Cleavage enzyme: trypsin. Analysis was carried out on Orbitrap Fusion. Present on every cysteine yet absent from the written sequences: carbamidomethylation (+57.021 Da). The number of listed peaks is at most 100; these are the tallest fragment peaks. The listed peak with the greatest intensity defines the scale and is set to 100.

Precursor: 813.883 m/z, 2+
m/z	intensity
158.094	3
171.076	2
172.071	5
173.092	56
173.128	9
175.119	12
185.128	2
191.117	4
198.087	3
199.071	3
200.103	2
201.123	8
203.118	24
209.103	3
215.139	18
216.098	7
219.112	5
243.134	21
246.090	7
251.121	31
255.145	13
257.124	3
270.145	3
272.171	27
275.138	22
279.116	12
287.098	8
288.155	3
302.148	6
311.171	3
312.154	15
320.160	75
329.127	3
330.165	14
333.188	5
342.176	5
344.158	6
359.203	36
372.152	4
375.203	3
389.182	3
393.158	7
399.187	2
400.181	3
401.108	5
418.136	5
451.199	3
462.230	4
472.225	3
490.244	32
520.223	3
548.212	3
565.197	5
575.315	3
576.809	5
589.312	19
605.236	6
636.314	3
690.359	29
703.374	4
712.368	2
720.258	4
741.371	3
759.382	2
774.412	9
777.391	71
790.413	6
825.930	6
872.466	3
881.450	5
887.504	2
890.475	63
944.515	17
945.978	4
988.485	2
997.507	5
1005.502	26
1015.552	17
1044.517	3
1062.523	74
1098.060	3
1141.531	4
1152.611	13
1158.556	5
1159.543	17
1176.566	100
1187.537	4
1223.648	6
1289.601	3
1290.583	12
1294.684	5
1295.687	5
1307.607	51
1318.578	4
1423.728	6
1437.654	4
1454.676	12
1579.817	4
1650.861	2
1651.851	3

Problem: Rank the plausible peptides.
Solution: TAFMNGDLSTVMSPR - 99%

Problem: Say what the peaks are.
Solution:
158.094: y1-17
172.071: int(NG)
173.092: b2
173.128: int(LS-28)
175.119: y1
191.117: int(AF-28)
201.123: int(LS)
219.112: int(AF)
246.090: int(MN)
251.121: int(FM-28)
255.145: y2-17
270.145: int(STV-18)
272.171: y2
279.116: int(FM)
287.098: int(NGD)
288.155: int(STV)
302.148: b3-18
320.160: b3
342.176: y3-17
359.203: y3
393.158: int(FMN)
400.181: int(NGDL)
418.136: int(MNGD)
451.199: b4
490.244: y4
548.212: b5-17
589.312: y5
605.236: b6-17
690.359: y6
720.258: b7-17
759.382: y7-18
777.391: y7
872.466: y8-18
890.475: y8
1005.502: y9
1044.517: y10-18
1062.523: y10
1158.556: y11-18
1159.543: y11-17
1176.566: y11
1289.601: y12-18
1290.583: y12-17
1307.607: y12
1437.654: y13-17
1454.676: y13

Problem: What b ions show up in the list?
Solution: b2, b3 and b4.